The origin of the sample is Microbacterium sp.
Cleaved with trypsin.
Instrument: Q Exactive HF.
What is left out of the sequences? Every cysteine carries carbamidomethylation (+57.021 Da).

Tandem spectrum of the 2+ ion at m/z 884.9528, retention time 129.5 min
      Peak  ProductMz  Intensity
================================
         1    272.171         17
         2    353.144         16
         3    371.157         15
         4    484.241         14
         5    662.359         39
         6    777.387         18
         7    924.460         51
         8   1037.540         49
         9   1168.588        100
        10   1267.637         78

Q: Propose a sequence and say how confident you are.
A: EASTLVMLFDIYNPR
How sure: 99%

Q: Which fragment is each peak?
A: 272.171 -> y2 | 371.157 -> b4-H2O | 484.241 -> b5-H2O | 662.359 -> y5 | 777.387 -> y6 | 924.460 -> y7 | 1037.540 -> y8 | 1168.588 -> y9 | 1267.637 -> y10

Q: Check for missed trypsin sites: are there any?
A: The peptide contains none.

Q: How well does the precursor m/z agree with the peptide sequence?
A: The m/z should be 884.9506 in theory, so the error is +2.5 ppm.

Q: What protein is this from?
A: Type I glutamate--ammonia ligase (glnA, A0ACD4BAB0, Microbacterium maritypicum), residues 84 to 98; number of other genes with the same peptide: 1.